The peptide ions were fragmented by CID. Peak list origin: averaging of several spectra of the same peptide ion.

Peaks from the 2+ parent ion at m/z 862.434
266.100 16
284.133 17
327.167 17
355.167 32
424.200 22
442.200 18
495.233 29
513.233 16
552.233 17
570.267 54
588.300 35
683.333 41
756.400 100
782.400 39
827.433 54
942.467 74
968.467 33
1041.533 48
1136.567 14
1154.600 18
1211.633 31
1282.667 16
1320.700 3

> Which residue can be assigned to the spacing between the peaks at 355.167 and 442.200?
Spacing 87.033 -> serine (S), residue mass 87.032.

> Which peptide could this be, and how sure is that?
Q(pyro)TAASAGLVDAPAPSAASR
Reliability: almost certain

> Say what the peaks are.
588.300 y(6), 756.400 y(8), 827.433 y(9), 942.467 y(10), 1041.533 y(11), 1154.600 y(12), 1211.633 y(13), 1282.667 y(14), 284.133 b(3), 355.167 b(4), 442.200 b(5), 513.233 b(6), 570.267 b(7), 683.333 b(8), 782.400 b(9), 968.467 b(11), 1136.567 b(13), 495.233 b(6)-H2O, 552.233 b(7)-H2O, 327.167 a(4)

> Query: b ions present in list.
b3, b4, b5, b6, b7, b8, b9, b11 and b13.

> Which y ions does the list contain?
y6, y8, y9, y10, y11, y12, y13 and y14.

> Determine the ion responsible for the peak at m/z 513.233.
Ion b(6) is the peak at m/z 513.233: the first 6 residues (QTAASA), charge 1+.

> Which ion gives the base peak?
m/z 756.400 is y(8): the last 8 residues (PAPSAASR), charge 1+.